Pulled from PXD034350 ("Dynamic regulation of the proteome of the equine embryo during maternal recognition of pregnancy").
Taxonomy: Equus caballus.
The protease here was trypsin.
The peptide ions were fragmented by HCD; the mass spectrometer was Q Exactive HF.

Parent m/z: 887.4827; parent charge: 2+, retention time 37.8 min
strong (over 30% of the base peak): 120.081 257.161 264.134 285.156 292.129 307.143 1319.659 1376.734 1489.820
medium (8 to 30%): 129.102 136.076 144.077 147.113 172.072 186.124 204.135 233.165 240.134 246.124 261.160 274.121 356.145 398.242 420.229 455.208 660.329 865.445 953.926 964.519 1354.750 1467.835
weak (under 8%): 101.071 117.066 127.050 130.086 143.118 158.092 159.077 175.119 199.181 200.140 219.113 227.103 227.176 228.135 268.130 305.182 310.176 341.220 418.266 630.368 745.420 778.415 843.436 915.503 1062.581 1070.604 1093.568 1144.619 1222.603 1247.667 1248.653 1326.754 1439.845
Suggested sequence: (+57.02)-NILGGTVFREPIIC(+57.02)K
Match probability: 80%
Interpreted peaks:
257.161 a2
285.156 b2
307.143 y2
1376.734 y12
1489.820 y13
120.081 imm. F
129.102 y1-18
144.077 a1
147.113 y1
274.121 internal IC(+57.02)
172.072 b1
420.229 y3
1354.750 b12
398.242 b3
1467.835 b13
227.103 internal EP
1439.845 a13
630.368 y5
1062.581 y8
1144.619 b10
341.220 internal ILGG
199.181 internal IL-28
227.176 internal IL
228.135 internal LGG
130.086 y1-17
1326.754 a12
745.420 y13^2
159.077 internal GT
268.130 b2-17
915.503 y7